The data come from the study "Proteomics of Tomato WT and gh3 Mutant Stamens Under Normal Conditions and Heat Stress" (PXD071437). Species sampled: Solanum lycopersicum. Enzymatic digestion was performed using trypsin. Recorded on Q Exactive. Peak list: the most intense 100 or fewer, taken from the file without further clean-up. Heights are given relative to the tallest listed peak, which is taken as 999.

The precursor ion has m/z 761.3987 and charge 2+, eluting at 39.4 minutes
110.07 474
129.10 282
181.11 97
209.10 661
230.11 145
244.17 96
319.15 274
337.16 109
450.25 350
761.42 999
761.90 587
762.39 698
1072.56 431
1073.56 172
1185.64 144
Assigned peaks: 1072.56 [y9]; 1185.64 [y10]; 209.10 [b2]; 337.16 [b3]; 450.25 [b4]; 129.10 [y1-H2O]; 319.15 [b3-H2O]; 181.11 [a2]; 110.07 [immonium H]; 1073.56 [y9 iso1]
Match: HAQLPEEAKELEK (high)
PTMs: none
Molecular formula: C66H108N18O23
Monoisotopic mass: 1520.7835 Da
Intensity explained: 54%
Bonds covered: 3 of 12
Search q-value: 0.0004
Source protein: ATP-dependent Clp protease ATP-binding subunit ClpA homolog CD4B, chloroplastic (CD4B, P31542)
Observed mass: 1520.783 Da
Order not fixed by the main ion series: H1-A2, P5-K13